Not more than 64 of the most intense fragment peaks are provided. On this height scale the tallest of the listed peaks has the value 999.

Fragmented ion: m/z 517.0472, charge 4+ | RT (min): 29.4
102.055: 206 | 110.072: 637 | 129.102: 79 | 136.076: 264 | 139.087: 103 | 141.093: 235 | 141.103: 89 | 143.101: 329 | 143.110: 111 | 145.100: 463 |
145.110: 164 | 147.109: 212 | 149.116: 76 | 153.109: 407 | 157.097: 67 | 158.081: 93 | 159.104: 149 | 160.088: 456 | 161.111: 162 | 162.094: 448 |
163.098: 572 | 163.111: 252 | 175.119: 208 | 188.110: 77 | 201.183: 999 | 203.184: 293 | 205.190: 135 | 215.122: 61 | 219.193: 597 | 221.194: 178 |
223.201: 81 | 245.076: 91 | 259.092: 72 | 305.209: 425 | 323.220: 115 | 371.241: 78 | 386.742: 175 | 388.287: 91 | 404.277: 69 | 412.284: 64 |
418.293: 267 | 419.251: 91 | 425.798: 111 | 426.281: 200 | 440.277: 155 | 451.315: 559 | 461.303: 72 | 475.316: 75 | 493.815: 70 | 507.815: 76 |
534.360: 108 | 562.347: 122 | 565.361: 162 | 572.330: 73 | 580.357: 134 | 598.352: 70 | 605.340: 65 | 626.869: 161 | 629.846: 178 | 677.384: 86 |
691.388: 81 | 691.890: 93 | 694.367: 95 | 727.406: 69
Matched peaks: 451.315 y1 +K[+304.2054] | 565.361 y2 +N | 419.251 b1 +[+304.2054]-N | 426.281 b2(2+) +K[+304.2054] | 507.815 b3(2+) +Y | 572.330 b4(2+) +E | 629.846 b5(2+) +D | 694.367 b6(2+) +E | 102.055 Imm-E | 136.076 Imm-Y | 305.209 cleaved tag
Matches: {"[+304.2054]-NK[+304.2054]YEDEINK[+304.2054]": 0.90}
Modifications: an iTRAQ 8-plex tag on the N-terminus, an iTRAQ 8-plex tag on K2 and an iTRAQ 8-plex tag on K9; Molecular formula: C70[13C]21H149N22[15N]3O28; Calculated mass: 2064.1619 Da; Precursor mass error: -1.1 ppm; Share of listed intensity explained: 19%; Cleavages seen: 8 of 8; Measured neutral mass: 2064.160 Da

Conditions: Derived from Homo sapiens. Recorded for this sample: material: uterosacral ligament connective tissue. The peptides result from digestion with trypsin. Instrument of acquisition: Q Exactive.